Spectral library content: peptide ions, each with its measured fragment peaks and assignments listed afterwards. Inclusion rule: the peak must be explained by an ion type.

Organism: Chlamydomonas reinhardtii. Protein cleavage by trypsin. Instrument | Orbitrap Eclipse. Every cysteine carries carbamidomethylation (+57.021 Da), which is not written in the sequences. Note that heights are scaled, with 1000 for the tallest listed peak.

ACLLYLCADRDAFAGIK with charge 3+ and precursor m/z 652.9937
204.080 Th, 184 (a2)
227.175 Th, 37 (int. LL)
232.075 Th, 657 (b2)
246.127 Th, 68 (int. CL-CO)
260.196 Th, 53 (y2)
274.122 Th, 52 (int. CL)
317.218 Th, 104 (y3)
345.158 Th, 350 (b3)
387.207 Th, 39 (int. CLL)
388.255 Th, 41 (y4)
458.243 Th, 84 (b4)
606.359 Th, 41 (y6)
612.295 Th, 118 (y11++)
629.314 Th, 51 (y16+++)
668.838 Th, 234 (y12++)
669.338 Th, 241 (y12++ isotope)
750.369 Th, 779 (y13++)
806.911 Th, 940 (y14++)
863.452 Th, 1000 (y15++)
877.486 Th, 85 (y8)
Chance of being right: 99%

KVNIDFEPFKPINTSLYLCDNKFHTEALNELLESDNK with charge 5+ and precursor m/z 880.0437
261.156 Th, 226 (y2)
357.177 Th, 113 (int. LNE)
376.182 Th, 142 (y3)
463.214 Th, 352 (y4)
570.325 Th, 141 (b5)
592.257 Th, 526 (y5)
705.341 Th, 663 (y6)
717.392 Th, 178 (b6)
771.917 Th, 103 (b13++)
806.902 Th, 329 (y14++)
818.427 Th, 279 (y7)
846.435 Th, 402 (b7)
854.422 Th, 104 (y36^5)
876.639 Th, 318 (precursor-NH3^5)
876.839 Th, 723 (precursor-NH3^5 isotope)
877.037 Th, 803 (precursor-NH3^5 2nd isotope)
877.238 Th, 1000 (precursor-NH3^5 3rd isotope)
922.500 Th, 219 (b16++)
947.467 Th, 284 (y8)
1004.034 Th, 166 (b17++)
1004.533 Th, 229 (b17++ isotope)
1043.510 Th, 146 (y9-H2O)
1060.182 Th, 161 (y27+++)
1061.511 Th, 435 (y9)
1090.553 Th, 146 (b9)
1139.026 Th, 245 (y19++)
1174.594 Th, 104 (y10)
1195.569 Th, 128 (y20++)
1196.066 Th, 286 (y20++ isotope)
1218.650 Th, 144 (b10)
1245.630 Th, 183 (y11)
1268.589 Th, 135 (y21-NH3++)
1277.101 Th, 99 (y21++)
Chance of being right: 99%